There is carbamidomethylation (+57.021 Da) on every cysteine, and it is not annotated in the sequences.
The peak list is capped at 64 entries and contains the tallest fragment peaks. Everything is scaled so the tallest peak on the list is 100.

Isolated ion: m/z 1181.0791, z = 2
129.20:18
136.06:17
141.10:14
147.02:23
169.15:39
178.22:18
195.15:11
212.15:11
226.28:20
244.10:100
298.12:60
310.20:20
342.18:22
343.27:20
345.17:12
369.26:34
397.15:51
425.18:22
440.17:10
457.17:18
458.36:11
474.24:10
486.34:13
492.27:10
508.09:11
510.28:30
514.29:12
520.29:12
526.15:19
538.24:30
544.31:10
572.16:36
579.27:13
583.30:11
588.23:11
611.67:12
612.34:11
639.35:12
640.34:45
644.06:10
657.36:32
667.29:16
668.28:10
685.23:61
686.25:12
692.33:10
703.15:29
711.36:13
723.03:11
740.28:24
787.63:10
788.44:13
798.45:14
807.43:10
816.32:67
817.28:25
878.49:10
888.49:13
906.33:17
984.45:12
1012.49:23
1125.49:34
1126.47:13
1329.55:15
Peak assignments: imm Y 136.06 | y1 147.02 | b2-17 212.15 | y2 244.10 | a5 510.28 | b5-18 520.29 | b5 538.24 | y6 640.34 | a6 657.36 | b6-18 667.29 | b6 685.23 | b6 iso1 686.25 | y7 711.36 | b7 816.32 | b7 iso1 817.28 | a9 984.45 | b9 1012.49 | b10 1125.49 | b10 iso1 1126.47 | b12 1329.55
Possible sequences:
1) LN[+0.9840]DGHFMPVLGFGTYAPAEVPK	probable
PTMs: deamidation on N2 | Formula: C110H161N25O31S | Intensity explained: 43% | Bonds covered: 10 of 21 | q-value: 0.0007 | Precursor neutral mass: 2360.144 Da

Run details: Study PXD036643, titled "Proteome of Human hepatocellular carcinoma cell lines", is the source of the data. Sample species: Homo sapiens. Proteomic profiling of nine commonly used hepatocellular carcinoma cell lines, with each cell line's digest fractionated by high-pH reversed-phase chromatography into six fractions and analysed by data-dependent LC-MS/MS. The aim is a proteome overview of the cell lines and a spectral library for DIA quantification. The runs here are the six fractions of one replicate of the HCCLM3 cell line. The peptides come from proteins digested with trypsin. Instrument: Q Exactive HF; fragmentation: HCD. Low-resolution MS/MS; allow 0.5 m/z on fragment masses.